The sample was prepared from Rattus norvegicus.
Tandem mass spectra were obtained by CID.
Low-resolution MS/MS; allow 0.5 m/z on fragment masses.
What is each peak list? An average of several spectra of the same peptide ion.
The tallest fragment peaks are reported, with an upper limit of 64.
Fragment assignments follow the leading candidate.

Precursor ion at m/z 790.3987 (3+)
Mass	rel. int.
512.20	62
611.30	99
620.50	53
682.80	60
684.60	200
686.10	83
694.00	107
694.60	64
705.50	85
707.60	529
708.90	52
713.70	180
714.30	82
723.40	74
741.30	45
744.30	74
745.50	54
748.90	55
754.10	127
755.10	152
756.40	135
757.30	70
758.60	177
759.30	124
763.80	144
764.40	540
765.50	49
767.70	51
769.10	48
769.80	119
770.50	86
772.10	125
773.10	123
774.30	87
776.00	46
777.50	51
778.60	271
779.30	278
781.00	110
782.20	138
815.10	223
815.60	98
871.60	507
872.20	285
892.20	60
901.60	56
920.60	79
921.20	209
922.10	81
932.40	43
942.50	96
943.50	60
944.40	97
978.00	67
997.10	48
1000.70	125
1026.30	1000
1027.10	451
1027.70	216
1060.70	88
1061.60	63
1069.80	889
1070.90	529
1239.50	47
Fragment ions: 744.30 y6; 942.50 y8 +PT; 1239.50 y10 +HC[Carbamidomethyl]; 620.50 y10²⁺; 694.00 y11²⁺ +F; 758.60 y12²⁺ +E; 815.10 y13²⁺ +L; 871.60 y14²⁺ +L; 921.20 y15²⁺ +V; 1026.30 y17²⁺ +PL; 1069.80 y18²⁺ +S; 741.30 b7; 714.30 b12²⁺; 723.40 b7-H2O; 705.50 b12-H2O²⁺; 754.10 b13-H2O²⁺; 943.50 y8 iso1
Rank 1: C[Carbamidomethyl]ASPLVLLEFHC[Carbamidomethyl]PTPQIC[Carbamidomethyl]VK
Confidence: firm
Mods: carbamidomethylation on C1, carbamidomethylation on C12 and carbamidomethylation on C18
Molecular formula: C105H169N27O29S3
Theoretical neutral mass: 2368.1742 Da
Explained intensity: 37%
Order not shown by the fragments: C1-A2, P4-L5, H11-C12, P13-T14, P15-K20